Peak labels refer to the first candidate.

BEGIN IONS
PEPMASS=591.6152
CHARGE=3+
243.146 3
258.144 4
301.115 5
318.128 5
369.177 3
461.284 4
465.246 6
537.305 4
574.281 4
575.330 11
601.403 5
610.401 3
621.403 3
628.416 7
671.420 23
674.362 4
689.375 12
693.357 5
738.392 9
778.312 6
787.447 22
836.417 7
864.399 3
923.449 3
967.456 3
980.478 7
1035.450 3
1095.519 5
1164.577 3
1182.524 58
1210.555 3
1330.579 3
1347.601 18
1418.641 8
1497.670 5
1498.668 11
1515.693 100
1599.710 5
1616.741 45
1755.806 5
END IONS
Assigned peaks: 258.14 (b2) | 461.28 (y4) | 575.33 (y5) | 738.39 (y6) | 967.46 (y8) | 1035.45 (b9) | 1095.52 (y9) | 1210.56 (y10) | 1330.58 (y11-NH3) | 1347.60 (y11) | 1418.64 (y12) | 1497.67 (y13-H2O) | 1498.67 (y13-NH3) | 1515.69 (y13) | 1599.71 (y14-NH3) | 1616.74 (y14)
Plausible peptides:
- [Carbamyl]-ITPAHDQNDYNTGKR | strong, 85%
Mods: carbamylation on the N-terminus | Theoretical neutral mass: 1771.8238 Da | Precursor mass error: -0.0 ppm | Intensity explained: 54% | Cleavages seen: 10 of 14 | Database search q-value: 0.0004 | Protein match: Valine--tRNA ligase, mitochondrial (VAS1, P07806) | Species: Saccharomyces cerevisiae | Residues whose order the peaks leave open: N8-D9, T12-R15

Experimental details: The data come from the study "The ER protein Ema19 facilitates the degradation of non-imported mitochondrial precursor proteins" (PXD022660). The study's record names Chlamydomonas reinhardtii and Saccharomyces cerevisiae. The digest was prepared with trypsin. The experiment used Q Exactive HF as its mass spectrometer. Note that fragments of known charge are reported as if singly charged.